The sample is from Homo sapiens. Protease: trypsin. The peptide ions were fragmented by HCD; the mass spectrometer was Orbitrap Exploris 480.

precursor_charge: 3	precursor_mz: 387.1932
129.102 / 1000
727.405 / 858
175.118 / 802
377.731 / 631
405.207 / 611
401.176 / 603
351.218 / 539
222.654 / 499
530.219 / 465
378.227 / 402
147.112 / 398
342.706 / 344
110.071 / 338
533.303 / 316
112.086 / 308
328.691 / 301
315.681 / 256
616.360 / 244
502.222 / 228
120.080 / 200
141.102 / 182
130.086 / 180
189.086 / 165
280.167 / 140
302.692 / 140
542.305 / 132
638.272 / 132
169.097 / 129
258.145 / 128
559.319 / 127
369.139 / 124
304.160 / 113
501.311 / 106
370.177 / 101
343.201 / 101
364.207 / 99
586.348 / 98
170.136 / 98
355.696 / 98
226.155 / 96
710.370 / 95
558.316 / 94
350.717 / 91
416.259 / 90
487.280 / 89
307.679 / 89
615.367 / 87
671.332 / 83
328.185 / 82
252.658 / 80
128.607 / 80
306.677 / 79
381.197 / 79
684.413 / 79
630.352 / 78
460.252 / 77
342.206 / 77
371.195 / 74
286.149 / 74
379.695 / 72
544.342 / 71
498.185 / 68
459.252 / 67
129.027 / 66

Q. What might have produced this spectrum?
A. REDEPKTER
Match confidence: secure, 99%
Other possibilities: n/a

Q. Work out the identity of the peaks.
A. 112.086 Imm-R-NH3 | 175.118 y1 | 286.149 b2 | 304.160 y2 | 306.677 y5-H2O²⁺ | 315.681 y5²⁺ | 371.195 y6-H2O²⁺ | 401.176 b3 | 405.207 y3 | 502.222 a4 | 530.219 b4 | 533.303 y4 | 630.352 y5